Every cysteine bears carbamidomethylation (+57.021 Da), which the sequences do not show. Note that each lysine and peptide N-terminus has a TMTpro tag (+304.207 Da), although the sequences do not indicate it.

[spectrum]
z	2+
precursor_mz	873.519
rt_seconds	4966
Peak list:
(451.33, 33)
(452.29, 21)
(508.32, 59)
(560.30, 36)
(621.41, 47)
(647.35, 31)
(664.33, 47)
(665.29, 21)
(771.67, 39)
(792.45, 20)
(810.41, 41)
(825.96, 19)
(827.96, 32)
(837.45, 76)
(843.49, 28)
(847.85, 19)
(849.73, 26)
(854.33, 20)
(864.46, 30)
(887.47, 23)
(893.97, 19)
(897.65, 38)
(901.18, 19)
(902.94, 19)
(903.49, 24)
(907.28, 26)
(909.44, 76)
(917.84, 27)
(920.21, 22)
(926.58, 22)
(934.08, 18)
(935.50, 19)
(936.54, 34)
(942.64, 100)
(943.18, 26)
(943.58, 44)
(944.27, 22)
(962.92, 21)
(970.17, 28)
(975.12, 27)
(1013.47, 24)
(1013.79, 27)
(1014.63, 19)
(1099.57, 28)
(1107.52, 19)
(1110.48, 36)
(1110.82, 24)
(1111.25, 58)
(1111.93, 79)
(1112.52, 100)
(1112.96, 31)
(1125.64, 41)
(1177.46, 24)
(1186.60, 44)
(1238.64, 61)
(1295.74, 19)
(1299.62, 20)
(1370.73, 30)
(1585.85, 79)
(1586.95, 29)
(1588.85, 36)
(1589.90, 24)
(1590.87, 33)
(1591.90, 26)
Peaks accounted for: 451.33 [y1], 508.32 [y2], 560.30 [b3], 621.41 [y3], 647.35 [b4], 792.45 [b5-H2O], 810.41 [b5], 837.45 [y5], 864.46 [precursor-H2O++], 909.44 [b6], 936.54 [y6], 1099.57 [y7], 1107.52 [b8-H2O], 1125.64 [b8], 1186.60 [y8], 1238.64 [b9], 1295.74 [b10], 1299.62 [y9], 1370.73 [y10]
Sequence: AALSYVSEIGK 99%
Modified residues: only the fixed ones
Bonds covered: 9 of 10
Neutral mass: 1745.023 Da

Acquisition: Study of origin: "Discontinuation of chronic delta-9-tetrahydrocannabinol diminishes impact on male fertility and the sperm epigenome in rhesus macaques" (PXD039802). Sample source (organism): Macaca mulatta. Recorded for this sample: run type: fraction series; material: seminal fluid; mixed conditions: pre-THC, moderate THC, heavy THC and post-discontinuation samples plus pooled reference. The protease used was trypsin. What were the spectra measured on? Orbitrap Fusion. Fragment m/z values are accurate only to about 0.5.